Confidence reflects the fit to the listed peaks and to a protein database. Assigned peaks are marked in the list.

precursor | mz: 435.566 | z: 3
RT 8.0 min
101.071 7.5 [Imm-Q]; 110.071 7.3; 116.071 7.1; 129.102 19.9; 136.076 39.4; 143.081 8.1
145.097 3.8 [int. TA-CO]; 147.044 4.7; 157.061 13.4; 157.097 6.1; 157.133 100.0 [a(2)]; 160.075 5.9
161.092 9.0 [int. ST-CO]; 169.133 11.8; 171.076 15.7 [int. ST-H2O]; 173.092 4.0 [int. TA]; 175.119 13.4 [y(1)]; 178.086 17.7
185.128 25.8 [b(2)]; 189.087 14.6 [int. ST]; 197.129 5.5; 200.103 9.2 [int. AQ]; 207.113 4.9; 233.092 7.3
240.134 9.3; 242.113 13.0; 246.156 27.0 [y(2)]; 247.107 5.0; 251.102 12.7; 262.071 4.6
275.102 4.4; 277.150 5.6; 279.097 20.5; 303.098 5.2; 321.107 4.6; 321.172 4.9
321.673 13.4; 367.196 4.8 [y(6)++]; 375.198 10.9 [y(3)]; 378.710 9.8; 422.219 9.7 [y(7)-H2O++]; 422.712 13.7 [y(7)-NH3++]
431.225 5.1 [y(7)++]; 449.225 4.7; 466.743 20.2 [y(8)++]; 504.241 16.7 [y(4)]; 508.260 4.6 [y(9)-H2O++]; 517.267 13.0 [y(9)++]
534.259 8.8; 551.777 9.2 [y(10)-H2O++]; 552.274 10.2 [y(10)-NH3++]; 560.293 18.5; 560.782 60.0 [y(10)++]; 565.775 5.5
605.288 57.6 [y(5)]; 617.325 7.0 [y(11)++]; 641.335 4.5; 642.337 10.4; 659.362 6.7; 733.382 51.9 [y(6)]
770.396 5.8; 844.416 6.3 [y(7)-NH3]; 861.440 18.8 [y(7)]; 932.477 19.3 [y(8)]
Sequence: ALSTAQKTEEAR - 99%
Calculated mass: 1303.6732 Da
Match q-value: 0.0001
From protein: Golgin subfamily A member 4 (GOLGA4, Q13439)
Organism: Homo sapiens

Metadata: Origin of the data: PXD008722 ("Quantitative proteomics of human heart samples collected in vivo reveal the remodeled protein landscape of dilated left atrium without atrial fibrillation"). The sample was taken from Homo sapiens. Sample conditions: material: right atrium biopsy; clinical group: mitral valve regurgitation; fraction: 8. Digestion enzyme: trypsin. Fragmentation: HCD; instrument: Q Exactive.